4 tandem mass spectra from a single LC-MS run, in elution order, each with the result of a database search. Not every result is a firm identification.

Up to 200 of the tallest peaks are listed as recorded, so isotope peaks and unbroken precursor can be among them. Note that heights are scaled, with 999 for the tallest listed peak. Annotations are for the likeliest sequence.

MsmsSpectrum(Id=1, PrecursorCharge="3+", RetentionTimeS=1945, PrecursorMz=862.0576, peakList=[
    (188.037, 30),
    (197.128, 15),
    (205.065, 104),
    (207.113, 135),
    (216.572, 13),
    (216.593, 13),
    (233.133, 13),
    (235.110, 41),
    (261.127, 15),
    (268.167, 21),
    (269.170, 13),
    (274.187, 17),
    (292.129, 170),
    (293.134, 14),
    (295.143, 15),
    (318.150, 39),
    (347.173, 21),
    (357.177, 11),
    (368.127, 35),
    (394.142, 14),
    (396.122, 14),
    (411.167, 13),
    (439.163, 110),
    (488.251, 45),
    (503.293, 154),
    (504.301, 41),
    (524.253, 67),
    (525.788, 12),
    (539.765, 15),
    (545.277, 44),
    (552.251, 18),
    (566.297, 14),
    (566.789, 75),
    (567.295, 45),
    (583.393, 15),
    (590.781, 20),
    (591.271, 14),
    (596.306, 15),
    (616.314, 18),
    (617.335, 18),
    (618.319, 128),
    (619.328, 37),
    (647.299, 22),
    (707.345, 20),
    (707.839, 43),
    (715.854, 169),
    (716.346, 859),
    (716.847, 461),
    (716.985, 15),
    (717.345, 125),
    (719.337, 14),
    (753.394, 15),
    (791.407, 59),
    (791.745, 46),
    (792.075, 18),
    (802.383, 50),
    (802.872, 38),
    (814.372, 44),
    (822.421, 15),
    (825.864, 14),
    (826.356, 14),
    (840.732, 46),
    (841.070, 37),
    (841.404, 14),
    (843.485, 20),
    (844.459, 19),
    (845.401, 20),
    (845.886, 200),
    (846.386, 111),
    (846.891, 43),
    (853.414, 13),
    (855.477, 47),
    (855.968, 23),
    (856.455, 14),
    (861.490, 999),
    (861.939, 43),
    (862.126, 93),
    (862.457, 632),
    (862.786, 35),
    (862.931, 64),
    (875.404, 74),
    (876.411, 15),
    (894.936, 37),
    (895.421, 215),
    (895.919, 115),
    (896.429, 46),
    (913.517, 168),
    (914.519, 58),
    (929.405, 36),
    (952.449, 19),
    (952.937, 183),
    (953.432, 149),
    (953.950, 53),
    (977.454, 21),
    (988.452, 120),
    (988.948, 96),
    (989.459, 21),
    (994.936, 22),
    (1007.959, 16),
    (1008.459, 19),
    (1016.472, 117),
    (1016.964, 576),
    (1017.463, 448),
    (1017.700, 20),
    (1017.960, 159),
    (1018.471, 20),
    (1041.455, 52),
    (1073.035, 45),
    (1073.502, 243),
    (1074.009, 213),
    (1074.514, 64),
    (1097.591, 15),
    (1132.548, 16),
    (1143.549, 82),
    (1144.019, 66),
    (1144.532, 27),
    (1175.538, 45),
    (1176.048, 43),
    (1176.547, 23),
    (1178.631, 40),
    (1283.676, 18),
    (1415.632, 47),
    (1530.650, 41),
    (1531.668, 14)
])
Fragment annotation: 274.187 is y2 +VR, 503.293 is y4 +QT, 618.319 is y5 +N(deam), 566.789 is y10^2, 716.346 is y13^2 +PSD, 802.383 is y15^2 +GD, 845.886 is y16^2 +S, 895.421 is y17^2 +V, 952.937 is y18^2 +D, 988.452 is y19^2 +A, 1016.964 is y20^2 +G, 1073.502 is y21^2 +L, 1175.538 is y23^2 +GM(ox), 235.110 is b2 +AY, 292.129 is b3 +G, 439.163 is b4 +M(ox), 552.251 is b5 +L, 1041.455 is b21^2, 707.345 is y13-H2O^2, 707.839 is y13-NH3^2, 1007.959 is y20-H2O^2, 488.251 is b5-CH4SO, 591.271 is b6-H2O, 616.314 is b7-CH4SO, 207.113 is a2, 411.167 is a4, 524.253 is a5, 205.065 is GM(ox) internal, 233.133 is M(ox)L-CO internal, 261.127 is M(ox)L internal, 318.150 is GM(ox)L internal, 357.177 is LGAD internal, 368.127 is YGM(ox) internal, 293.134 is b3+i, 504.301 is y4+i, 567.295 is y10^2+i, 619.328 is y5+i, 716.847 is y13^2+i, 717.345 is y13^2+2i, 846.386 is y16^2+i, 846.891 is y16^2+2i, 895.919 is y17^2+i, 896.429 is y17^2+2i, 953.432 is y18^2+i, 988.948 is y19^2+i, 1008.459 is y20-H2O^2+i, 1017.463 is y20^2+i, 1017.960 is y20^2+2i, 1074.009 is y21^2+i, 1074.514 is y21^2+2i, 1176.048 is y23^2+i, 1176.547 is y23^2+2i
Candidates:
* AYGM(ox)LGADVSGDPSDRTAADN(deam)QTVR, 0.90
Chemical formula: C104H166N32O43S
Protein: Anti-oxydant protein, AhpC/TSA family (FRAAL0302, Q0RTW8)

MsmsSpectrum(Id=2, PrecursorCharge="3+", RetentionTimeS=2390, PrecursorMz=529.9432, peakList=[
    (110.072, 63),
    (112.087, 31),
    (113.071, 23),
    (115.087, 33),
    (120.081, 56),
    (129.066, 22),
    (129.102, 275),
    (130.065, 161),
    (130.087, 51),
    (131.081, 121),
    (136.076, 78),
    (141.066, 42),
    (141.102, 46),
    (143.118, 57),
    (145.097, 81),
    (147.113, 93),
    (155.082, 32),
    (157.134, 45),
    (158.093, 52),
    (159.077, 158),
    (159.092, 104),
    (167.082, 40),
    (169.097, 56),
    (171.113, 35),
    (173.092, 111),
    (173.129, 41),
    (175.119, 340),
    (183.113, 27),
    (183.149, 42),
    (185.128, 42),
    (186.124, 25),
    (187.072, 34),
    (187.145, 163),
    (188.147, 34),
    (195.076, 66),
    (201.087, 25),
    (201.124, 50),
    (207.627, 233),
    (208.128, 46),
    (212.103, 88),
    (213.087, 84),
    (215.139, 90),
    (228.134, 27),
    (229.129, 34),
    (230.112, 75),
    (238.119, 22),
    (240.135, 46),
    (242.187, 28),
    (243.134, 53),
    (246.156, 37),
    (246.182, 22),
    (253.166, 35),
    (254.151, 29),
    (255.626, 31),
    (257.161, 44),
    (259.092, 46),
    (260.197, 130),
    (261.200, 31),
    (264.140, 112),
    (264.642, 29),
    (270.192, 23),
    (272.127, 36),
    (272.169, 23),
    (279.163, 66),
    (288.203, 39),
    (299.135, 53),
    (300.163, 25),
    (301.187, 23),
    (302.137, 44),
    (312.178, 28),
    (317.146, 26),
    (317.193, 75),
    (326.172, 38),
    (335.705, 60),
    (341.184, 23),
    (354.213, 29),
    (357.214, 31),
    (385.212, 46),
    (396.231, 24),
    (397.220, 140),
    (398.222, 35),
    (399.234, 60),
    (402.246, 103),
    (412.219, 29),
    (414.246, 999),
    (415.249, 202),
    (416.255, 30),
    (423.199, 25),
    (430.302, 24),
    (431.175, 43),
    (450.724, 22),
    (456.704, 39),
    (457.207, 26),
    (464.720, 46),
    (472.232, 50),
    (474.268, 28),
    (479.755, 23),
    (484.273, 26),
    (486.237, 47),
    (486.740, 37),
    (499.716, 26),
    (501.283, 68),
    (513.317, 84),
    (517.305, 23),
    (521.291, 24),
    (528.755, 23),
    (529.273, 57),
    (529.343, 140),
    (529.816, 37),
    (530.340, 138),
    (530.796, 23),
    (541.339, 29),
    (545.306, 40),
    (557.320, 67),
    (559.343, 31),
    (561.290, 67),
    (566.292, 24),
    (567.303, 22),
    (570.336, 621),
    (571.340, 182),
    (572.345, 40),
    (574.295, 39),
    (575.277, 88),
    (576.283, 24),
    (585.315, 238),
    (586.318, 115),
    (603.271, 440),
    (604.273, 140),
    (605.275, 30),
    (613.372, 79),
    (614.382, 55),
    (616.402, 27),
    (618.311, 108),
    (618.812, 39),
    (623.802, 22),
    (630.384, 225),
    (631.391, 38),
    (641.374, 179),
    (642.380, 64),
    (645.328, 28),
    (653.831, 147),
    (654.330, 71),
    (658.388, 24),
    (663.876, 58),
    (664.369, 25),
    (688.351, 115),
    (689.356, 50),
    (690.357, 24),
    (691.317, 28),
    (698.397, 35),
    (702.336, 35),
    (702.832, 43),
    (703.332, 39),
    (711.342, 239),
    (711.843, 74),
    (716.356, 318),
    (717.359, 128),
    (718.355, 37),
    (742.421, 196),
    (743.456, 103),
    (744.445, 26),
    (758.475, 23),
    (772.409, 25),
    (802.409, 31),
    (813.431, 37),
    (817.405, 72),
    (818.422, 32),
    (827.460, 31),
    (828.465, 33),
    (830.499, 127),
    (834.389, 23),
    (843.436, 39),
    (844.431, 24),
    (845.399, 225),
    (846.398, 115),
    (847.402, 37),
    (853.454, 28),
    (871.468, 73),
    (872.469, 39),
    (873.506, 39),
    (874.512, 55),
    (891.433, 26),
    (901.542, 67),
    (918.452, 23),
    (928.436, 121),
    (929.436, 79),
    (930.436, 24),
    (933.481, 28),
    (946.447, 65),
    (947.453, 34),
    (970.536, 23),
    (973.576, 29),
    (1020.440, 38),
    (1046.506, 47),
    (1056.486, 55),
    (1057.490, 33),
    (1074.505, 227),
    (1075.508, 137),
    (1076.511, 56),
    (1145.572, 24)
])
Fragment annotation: 175.119 is y1 +R, 246.156 is y2 +A, 317.193 is y3 +A, 414.246 is y4 +P, 207.627 is y4^2, 513.317 is y5 +V, 257.161 is y5^2, 570.336 is y6 +G, 641.374 is y7 +A, 742.421 is y8 +T, 871.468 is y9 +E, 472.232 is b3 +REW, 603.271 is b4 +M, 302.137 is b4^2, 716.356 is b5 +I, 845.399 is b6 +E, 423.199 is b6^2, 946.447 is b7 +T, 1074.505 is b9 +AG, 158.093 is y1-NH3, 229.129 is y2-NH3, 300.163 is y3-NH3, 397.220 is y4-NH3, 853.454 is y9-H2O, 928.436 is b7-H2O, 464.720 is b7-H2O^2, 1056.486 is b9-H2O, 575.277 is a4, 817.405 is a6, 918.452 is a7, 1046.506 is a9, 129.066 is AG internal, 141.102 is PA-CO internal, 145.097 is TA-CO internal, 155.082 is TA-H2O internal, 169.097 is PA internal, 173.092 is TA internal, 212.103 is TAG-H2O internal, 215.139 is IE-CO internal, 228.134 is AGV internal, 230.112 is TAG internal, 240.135 is PAA internal, 243.134 is IE internal, 254.151 is GVP internal, 112.087 is imm. R-NH3, 159.092 is imm. W, 208.128 is y4^2+i, 398.222 is y4-NH3+i, 415.249 is y4+i, 416.255 is y4+2i, 571.340 is y6+i, 572.345 is y6+2i, 576.283 is a4+i, 604.273 is b4+i, 605.275 is b4+2i, 642.380 is y7+i, 717.359 is b5+i, 846.398 is b6+i, 847.402 is b6+2i, 872.469 is y9+i, 929.436 is b7-H2O+i, 930.436 is b7-H2O+2i, 947.453 is b7+i, 1057.490 is b9-H2O+i, 1075.508 is b9+i, 1076.511 is b9+2i
Candidates:
* REWMIETAGVPAAR with an M+1 precursor, 0.99
Chemical formula: C69H111N21O20S
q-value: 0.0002
Protein: 3-oxoacyl-[acyl-carrier-protein] reductase (FRAAL3528, Q0RJY9)

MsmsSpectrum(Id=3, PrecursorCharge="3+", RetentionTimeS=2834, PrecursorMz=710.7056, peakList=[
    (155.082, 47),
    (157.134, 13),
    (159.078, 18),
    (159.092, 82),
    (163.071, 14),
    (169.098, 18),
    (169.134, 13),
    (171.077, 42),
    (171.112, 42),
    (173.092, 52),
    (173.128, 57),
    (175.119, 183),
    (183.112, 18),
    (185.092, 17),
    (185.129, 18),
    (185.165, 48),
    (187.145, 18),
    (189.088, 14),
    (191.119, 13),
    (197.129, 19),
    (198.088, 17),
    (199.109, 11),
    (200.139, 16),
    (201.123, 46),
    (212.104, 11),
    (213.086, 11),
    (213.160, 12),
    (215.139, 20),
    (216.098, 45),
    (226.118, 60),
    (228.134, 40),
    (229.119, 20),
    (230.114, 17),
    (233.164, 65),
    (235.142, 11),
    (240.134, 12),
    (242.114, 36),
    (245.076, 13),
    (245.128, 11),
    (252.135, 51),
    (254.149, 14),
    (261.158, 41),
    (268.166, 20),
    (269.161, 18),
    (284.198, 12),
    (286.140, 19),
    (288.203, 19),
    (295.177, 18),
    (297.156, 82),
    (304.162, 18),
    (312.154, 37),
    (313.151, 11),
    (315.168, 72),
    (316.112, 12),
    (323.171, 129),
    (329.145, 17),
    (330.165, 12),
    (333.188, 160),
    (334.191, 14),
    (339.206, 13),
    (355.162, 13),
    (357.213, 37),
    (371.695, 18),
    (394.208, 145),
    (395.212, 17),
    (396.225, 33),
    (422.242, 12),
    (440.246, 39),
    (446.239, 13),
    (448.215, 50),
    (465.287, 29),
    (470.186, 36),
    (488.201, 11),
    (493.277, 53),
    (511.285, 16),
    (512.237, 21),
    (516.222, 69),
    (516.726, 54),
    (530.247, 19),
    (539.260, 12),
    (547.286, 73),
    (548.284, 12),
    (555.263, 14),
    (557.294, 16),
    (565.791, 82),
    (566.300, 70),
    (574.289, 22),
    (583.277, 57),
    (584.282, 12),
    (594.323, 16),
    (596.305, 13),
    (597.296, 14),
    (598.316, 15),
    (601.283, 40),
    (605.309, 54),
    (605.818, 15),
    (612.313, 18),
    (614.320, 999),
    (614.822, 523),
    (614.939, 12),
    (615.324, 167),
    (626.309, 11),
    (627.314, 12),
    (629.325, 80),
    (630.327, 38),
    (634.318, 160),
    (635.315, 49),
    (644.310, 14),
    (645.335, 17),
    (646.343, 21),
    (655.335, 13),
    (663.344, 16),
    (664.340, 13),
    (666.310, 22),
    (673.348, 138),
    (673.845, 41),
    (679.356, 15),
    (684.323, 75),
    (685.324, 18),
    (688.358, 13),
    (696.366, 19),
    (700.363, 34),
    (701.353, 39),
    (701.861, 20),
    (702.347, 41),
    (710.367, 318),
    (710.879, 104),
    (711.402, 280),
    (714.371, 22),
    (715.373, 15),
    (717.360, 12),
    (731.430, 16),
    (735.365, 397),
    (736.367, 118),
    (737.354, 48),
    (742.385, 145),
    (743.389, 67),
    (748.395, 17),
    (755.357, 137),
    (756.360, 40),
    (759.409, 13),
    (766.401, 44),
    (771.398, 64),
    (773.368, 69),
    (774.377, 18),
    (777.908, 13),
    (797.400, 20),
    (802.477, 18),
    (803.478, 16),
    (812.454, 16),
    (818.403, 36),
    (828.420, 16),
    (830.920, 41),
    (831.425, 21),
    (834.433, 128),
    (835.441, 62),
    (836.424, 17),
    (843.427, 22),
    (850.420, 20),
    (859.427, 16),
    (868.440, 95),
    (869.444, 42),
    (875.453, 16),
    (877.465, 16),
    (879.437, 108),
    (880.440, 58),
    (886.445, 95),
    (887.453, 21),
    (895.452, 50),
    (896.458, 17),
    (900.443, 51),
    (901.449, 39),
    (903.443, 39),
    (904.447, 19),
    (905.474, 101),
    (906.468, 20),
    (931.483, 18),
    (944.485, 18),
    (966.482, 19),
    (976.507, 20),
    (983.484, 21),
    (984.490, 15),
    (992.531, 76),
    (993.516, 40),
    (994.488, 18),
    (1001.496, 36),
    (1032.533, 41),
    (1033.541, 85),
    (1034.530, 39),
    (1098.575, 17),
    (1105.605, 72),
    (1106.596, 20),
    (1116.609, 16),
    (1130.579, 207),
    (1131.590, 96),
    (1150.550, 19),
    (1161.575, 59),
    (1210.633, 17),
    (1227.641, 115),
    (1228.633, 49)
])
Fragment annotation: 175.119 is y1 +R, 304.162 is y2 +E, 446.239 is y4 +AA, 645.335 is y6 +AQ, 323.171 is y6^2, 742.385 is y7 +P, 371.695 is y7^2, 843.427 is y8 +T, 944.485 is y9 +T, 1001.496 is y10 +G, 189.088 is b2 +ST, 574.289 is b6, 673.348 is b7 +V, 627.314 is y6-H2O, 983.484 is y10-H2O, 663.344 is y13-NH3^2, 171.077 is b2-H2O, 242.114 is b3-H2O, 329.145 is b4-H2O, 655.335 is b7-H2O, 710.367 is precursor^3, 646.343 is y6+i, 743.389 is y7+i, 984.490 is y10-H2O+i
Candidates:
* STASVQVNLDLGTTPAQAAER with an M+1 precursor, 0.70

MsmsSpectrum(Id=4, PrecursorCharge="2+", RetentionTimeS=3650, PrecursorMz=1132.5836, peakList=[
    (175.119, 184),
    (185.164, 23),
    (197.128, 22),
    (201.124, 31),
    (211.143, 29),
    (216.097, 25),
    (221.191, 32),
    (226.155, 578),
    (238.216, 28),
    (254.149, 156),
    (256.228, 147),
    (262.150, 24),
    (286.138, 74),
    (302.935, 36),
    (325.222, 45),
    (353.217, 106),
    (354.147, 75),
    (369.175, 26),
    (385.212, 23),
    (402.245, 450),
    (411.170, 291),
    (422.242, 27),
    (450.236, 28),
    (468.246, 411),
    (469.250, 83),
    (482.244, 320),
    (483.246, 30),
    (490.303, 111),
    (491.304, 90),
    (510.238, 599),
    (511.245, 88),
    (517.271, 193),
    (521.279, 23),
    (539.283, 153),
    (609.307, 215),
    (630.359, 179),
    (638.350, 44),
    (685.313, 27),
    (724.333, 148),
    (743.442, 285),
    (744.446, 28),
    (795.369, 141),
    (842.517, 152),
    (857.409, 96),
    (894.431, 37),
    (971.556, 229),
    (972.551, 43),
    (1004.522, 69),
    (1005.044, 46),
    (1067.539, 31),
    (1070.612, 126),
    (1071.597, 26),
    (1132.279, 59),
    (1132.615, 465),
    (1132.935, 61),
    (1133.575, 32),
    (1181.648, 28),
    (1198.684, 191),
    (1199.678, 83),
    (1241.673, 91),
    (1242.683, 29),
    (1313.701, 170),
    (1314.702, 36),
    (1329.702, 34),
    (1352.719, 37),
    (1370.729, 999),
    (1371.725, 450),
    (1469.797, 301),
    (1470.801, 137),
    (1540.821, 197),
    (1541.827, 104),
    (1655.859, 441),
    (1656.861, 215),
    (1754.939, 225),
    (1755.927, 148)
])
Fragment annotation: 175.119 is y1 +R, 402.245 is y4 +GGI, 517.271 is y5 +D, 630.359 is y6 +L, 743.442 is y7 +L, 842.517 is y8 +V, 971.556 is y9 +E, 1070.612 is y10 +V, 1198.684 is y11 +Q, 1313.701 is y12 +D, 1370.729 is y13 +G, 1469.797 is y14 +V, 1540.821 is y15 +A, 1655.859 is y16 +D, 1754.939 is y17 +V, 1004.522 is y20^2 +PGV, 354.147 is b3 +C(pyrocam)LP, 411.170 is b4 +G, 510.238 is b5 +V, 609.307 is b6 +V, 724.333 is b7 +D, 795.369 is b8 +A, 894.431 is b9 +V, 385.212 is y4-NH3, 1181.648 is y11-NH3, 1352.719 is y13-H2O, 482.244 is a5, 211.143 is LP internal, 254.149 is PGV internal, 286.138 is VDA internal, 353.217 is PGVV internal, 468.246 is PGVVD internal, 539.283 is PGVVDA internal, 469.250 is PGVVD internal+i, 483.246 is a5+i, 511.245 is b5+i, 744.446 is y7+i, 972.551 is y9+i, 1199.678 is y11+i, 1314.702 is y12+i, 1371.725 is y13+i, 1470.801 is y14+i, 1541.827 is y15+i, 1656.861 is y16+i
Candidates:
* C(pyrocam)LPGVVDAVGDQVEVLLDGGIR, 0.75

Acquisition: The sample was obtained from Frankia alni ACN14a. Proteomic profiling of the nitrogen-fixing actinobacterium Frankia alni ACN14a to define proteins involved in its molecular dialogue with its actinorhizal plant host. Recorded for this sample: strain: ACN14a. Peptides were generated by digestion with trypsin. Acquisition was done on Q Exactive.